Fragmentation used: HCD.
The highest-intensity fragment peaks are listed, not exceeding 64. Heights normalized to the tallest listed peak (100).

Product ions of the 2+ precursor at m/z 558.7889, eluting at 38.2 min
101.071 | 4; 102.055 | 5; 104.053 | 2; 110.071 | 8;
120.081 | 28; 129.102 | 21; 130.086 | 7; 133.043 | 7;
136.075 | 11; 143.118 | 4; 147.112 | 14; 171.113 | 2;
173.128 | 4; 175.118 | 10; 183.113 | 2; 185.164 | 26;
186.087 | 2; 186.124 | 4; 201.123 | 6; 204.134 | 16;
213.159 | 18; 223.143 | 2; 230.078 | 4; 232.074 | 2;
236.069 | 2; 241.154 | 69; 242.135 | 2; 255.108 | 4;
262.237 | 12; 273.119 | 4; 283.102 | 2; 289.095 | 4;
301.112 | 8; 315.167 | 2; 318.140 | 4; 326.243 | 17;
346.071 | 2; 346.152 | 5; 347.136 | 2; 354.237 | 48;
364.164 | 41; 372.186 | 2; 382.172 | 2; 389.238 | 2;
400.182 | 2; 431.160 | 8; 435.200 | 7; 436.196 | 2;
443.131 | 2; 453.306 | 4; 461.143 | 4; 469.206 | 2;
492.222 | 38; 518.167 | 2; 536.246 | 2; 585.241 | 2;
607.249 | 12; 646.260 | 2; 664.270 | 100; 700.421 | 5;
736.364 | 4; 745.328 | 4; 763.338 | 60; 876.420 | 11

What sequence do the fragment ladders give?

Precursor (2+) at m/z 558.7889: neutral mass 1115.563 Da.

y ions, from the C-terminus, starting at water plus a proton (19.018):
y1 147.112: +128.094 = K
y2 204.134: +57.022 = G
y3 364.164: +160.030 = C(+57.02)
y4 435.200: +71.036 = A
y5 492.222: +57.022 = G
y6 607.249: +115.027 = D
y7 664.270: +57.021 = G
y8 763.338: +99.068 = V
Remaining mass between the last y ion and MH+: 353.23 = a gap that this step does not resolve

b ladder, starting at 1.007 for a proton, read from the N-terminus:
b 354.237: +353.230 = a gap that this step does not resolve
b 453.306: +99.069 = V

That gives <gap 353.230>VGDGAC[+57.0215]GK; these steps do not settle the rest.

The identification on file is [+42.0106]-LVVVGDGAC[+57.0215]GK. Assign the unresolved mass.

[+42.0106]-LVV weighs 353.231, for the gap of 353.230.
Calculated mass 1115.564 Da; observed 1115.563 Da.

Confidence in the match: 99%
Labelled peaks:
y1+: 147.112
y2+: 204.134
y3+: 364.164
y4+: 435.200
y5+: 492.222
y6+: 607.249
y7+: 664.270
y8+: 763.338
y8++: 382.172
b3+: 354.237
b4+: 453.306
y1-H2O+: 129.102
y1-NH3+: 130.086
y2-H2O+: 186.124
y3-H2O+: 346.152
y3-NH3+: 347.136
y7-H2O+: 646.260
y8-H2O+: 745.328
a3+: 326.243
int. GDG: 230.078
int. AC[+57.0215]: 232.074
int. GAC[+57.0215]: 289.095
int. GDGA: 301.112
imm(C(cam)): 133.043